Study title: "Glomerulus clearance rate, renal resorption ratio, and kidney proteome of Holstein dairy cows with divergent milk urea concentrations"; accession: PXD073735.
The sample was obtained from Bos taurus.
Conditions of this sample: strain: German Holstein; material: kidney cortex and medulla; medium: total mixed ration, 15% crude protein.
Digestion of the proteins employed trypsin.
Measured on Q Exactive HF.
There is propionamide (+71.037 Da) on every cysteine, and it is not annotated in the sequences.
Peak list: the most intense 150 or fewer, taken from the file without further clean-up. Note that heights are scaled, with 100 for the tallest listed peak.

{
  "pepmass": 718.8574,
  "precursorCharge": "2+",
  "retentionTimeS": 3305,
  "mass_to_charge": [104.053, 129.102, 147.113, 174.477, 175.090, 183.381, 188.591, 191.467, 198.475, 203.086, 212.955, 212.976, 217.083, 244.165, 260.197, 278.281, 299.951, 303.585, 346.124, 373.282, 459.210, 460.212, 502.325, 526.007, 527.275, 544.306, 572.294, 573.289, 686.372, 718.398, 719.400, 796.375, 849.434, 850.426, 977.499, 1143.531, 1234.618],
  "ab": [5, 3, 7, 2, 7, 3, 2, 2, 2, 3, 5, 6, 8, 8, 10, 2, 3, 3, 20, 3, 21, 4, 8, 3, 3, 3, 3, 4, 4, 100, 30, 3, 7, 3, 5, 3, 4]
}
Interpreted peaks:
y1 +K 147.113
y2 +P 244.165
y5 +EEA 573.289
y6 +L 686.372
y7 +Y 849.434
y8 +Q 977.499
y11 +SGL 1234.618
b2 +MA 203.086
y1-H2O 129.102
a2 175.090
imm(M) 104.053
Call: MASGLQYLEEAPK, 99%
Modifications: none; Theoretical neutral mass: 1435.7017 Da; Share of listed intensity explained: 19%; Protein's organism: Bos taurus